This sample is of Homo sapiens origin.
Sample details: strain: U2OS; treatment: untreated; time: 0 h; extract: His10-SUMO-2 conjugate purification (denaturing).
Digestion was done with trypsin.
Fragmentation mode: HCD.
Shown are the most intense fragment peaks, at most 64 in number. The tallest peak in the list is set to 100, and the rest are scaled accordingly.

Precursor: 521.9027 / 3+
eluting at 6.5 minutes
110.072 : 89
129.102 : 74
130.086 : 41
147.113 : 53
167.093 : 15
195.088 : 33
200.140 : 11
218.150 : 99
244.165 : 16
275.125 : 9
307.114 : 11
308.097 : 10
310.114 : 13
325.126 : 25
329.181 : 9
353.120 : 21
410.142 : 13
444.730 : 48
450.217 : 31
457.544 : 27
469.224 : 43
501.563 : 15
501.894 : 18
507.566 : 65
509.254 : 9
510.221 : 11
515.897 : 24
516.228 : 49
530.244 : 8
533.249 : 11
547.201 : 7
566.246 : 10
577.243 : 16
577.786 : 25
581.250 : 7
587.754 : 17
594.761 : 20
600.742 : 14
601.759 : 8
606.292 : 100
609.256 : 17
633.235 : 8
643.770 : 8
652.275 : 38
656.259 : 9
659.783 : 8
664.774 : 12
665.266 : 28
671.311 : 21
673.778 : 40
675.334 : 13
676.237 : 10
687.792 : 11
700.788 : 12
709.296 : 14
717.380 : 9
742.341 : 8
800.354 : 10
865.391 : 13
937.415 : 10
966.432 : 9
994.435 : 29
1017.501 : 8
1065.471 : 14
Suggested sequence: (+43.01)-DGHGHEGRAAGEEAK - 0.99
Mods: carbamylation on the N-terminus | Molecular formula: C61H94N24O25 | Calculated mass: 1562.6822 Da | Precursor error: +2.6 ppm | Observed mass: 1562.686 Da
Fragment annotation: 606.29 (y12²⁺), 218.15 (y2), 110.07 (Imm-H), 129.10 (y1-H2O), 147.11 (y1), 516.23 (b10²⁺), 444.73 (y9²⁺), 469.22 (y14³⁺), 130.09 (y1-NH3), 673.78 (b13²⁺), 195.09 (int GH), 450.22 (y13³⁺), 665.27 (b13-NH3²⁺), 325.13 (a3), 577.79 (y11²⁺), 515.90 (precursor-H2O³⁺), 353.12 (b3), 609.26 (b12²⁺), 167.09 (int GH-CO), 709.30 (b14²⁺), 600.74 (b12-NH3²⁺), 410.14 (b4), 675.33 (y7), 664.77 (b13-H2O²⁺), 700.79 (b14-NH3²⁺), 200.14 (y2-H2O), 676.24 (b6), 329.18 (y3-H2O), 509.25 (y10²⁺), 1017.50 (y10), 547.20 (b5)